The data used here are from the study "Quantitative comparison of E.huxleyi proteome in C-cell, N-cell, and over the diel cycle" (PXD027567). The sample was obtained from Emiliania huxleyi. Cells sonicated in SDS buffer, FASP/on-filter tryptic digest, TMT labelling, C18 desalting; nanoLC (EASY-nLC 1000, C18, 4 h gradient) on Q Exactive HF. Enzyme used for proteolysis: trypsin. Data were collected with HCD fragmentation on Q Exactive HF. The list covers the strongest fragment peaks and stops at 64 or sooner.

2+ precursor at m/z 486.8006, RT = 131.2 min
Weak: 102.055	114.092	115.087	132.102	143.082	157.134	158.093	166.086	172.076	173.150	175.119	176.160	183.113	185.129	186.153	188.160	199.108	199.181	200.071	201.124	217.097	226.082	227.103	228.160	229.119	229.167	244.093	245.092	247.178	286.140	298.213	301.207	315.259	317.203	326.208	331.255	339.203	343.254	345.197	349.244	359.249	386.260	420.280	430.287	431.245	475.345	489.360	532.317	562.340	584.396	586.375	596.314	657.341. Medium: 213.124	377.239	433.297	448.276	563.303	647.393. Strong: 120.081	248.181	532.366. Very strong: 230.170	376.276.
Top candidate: [+42.0106]-GIIDGVK[+229.1629] - 80%; [+42.0106]-GLLDGVK[+229.1629] - 20%
Mass alone cannot separate the I and L versions.
Identified fragments, assuming the first:
| m/z | ion |
|---|---|
| 230.170 | whole tag |
| 376.276 | y1 |
| 532.366 | y3 |
| 213.124 | b2 |
| 647.393 | y4 |
| 185.129 | a2 |
| 475.345 | y2 |
| 286.140 | int(IDG) |
| 359.249 | y1-NH3 |
| 298.213 | a3 |
| 326.208 | b3 |